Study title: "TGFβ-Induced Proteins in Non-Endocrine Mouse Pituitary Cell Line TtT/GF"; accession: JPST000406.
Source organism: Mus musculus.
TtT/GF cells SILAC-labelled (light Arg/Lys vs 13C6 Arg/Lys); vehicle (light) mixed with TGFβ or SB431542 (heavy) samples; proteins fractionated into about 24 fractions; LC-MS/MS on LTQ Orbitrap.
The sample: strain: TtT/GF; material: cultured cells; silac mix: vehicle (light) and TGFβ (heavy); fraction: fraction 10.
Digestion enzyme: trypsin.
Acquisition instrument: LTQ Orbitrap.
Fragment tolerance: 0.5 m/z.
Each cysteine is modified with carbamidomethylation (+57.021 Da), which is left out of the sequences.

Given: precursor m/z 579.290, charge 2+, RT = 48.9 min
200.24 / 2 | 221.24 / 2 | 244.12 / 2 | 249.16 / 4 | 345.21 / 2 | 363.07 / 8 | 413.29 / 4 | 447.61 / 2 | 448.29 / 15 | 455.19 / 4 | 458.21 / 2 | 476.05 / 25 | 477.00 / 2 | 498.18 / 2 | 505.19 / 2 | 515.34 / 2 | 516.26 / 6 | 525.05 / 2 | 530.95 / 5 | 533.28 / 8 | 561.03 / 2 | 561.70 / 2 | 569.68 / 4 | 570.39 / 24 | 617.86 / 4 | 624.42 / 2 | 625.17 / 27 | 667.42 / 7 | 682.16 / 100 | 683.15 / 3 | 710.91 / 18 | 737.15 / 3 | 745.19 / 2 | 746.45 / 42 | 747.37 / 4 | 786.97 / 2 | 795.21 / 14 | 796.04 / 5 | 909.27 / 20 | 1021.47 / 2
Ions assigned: y3 413.29, y5 625.17, y6 682.16, y7 795.21, y8 909.27, y8^2 455.19, b2 249.16, b3 363.07, b4 476.05, b5 533.28, b7 745.19, b3-H2O 345.21, b5-H2O 515.34, b5-NH3 516.26, a4 448.29, precursor-H2O^2 570.39, b4 M+1 477.00, y6 M+1 683.15, y7 M+1 796.04
Assignment: FTNIGPDTMR(+6.02) (0.99)
Theoretical neutral mass: 1156.5642 Da
Share of listed intensity explained: 71%
Bonds covered: 5 of 9
Order not fixed by the main ion series: F1-T2, P6-D7, T8-R10